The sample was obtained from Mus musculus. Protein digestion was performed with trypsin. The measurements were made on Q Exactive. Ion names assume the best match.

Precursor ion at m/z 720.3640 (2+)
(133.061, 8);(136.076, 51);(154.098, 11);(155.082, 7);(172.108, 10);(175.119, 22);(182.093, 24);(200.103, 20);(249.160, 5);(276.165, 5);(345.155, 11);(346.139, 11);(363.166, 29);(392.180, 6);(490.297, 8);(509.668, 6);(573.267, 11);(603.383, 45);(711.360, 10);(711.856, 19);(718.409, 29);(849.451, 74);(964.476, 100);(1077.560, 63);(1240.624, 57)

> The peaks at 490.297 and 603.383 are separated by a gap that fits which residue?
For a gap of 113.086, the match is leucine or isoleucine (L/I), with residue mass 113.084.

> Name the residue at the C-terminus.
That is arginine (R).

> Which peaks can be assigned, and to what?
ion	m/z
y1	175.119
y2	276.165
y4	490.297
y5	603.383
y6	718.409
y7	849.451
y8	964.476
y9	1077.560
y10	1240.624
b2	200.103
b3	363.166
b2-H2O	182.093
b3-H2O	345.155
b3-NH3	346.139
b5-H2O	573.267
a2	172.108
parent-H2O 2+	711.360
parent-NH3 2+	711.856
internal YLD	392.180
imm(Y)	136.076

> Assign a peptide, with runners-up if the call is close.
QAYLDMDLTLTR - 99%

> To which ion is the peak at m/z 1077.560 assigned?
m/z 1077.560 is identified as y9, representing the last 9 residues (LDMDLTLTR), charge 1+.

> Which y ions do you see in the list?
y1, y2, y4, y5, y6, y7, y8, y9 and y10.

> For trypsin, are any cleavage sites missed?
No, none.